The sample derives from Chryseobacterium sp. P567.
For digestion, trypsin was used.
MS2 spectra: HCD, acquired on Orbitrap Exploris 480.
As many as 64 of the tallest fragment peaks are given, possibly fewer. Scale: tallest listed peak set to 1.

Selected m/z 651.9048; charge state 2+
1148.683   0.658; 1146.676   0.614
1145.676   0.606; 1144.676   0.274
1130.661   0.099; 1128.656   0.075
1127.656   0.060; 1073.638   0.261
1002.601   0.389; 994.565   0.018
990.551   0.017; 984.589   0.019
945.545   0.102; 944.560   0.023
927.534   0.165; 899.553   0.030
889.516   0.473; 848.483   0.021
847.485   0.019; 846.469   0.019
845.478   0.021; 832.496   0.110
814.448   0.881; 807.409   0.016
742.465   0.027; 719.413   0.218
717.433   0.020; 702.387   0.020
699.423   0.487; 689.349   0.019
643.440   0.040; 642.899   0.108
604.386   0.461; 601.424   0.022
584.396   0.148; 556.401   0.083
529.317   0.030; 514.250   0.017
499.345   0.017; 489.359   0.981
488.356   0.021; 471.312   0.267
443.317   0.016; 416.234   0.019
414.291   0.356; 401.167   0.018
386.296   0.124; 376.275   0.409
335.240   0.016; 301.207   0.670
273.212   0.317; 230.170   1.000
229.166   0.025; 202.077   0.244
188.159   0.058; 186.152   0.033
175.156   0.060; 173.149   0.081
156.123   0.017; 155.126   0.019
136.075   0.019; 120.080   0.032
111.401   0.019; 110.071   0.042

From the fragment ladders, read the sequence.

In neutral form, the 2+ precursor at m/z 651.9048 has a mass of 1301.795 Da.

y series (read from the C-terminus; start 19.018, water plus a proton):
y1 376.275: +357.257 = K(+229.16)
y2 489.359: +113.084 = L/I
y3 604.386: +115.027 = D
y4 719.413: +115.027 = D
y5 832.496: +113.083 = L/I
y6 889.516: +57.020 = G
y7 1002.601: +113.085 = L/I
Step from the final y ion to the whole peptide (MH+): 300.20 = A with the terminal +229.16

b series, read from the N-terminus, starting from a proton (1.007):
b1 301.207: +300.200 = A with the terminal +229.16
b2 414.291: +113.084 = L/I
b3 471.312: +57.021 = G
b4 584.396: +113.084 = L/I
b5 699.423: +115.027 = D
b6 814.448: +115.025 = D
b7 927.534: +113.086 = L/I
Going from the last b ion to the whole peptide (MH+ minus water): 357.26 = K(+229.16)

Matched to [TMT6plex]-ALGLDDLK[TMT6plex], 1301.796 Da calc. These steps cannot tell L from I.

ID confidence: 0.99
Fragment assignments:
tag ion: 230.17
y2: 489.36
b6: 814.45
b1: 301.21
b5: 699.42
y6: 889.52
y3: 604.39
y1: 376.28
y7: 1002.60
b2: 414.29
a1: 273.21
b3: 471.31
y4: 719.41
b7: 927.53
b4: 584.40
a2: 386.30
y5: 832.50
parent-H2O(2+): 642.90
a4: 556.40
y4-NH3: 702.39
y7-H2O: 984.59
internal GLDD: 401.17
a3: 443.32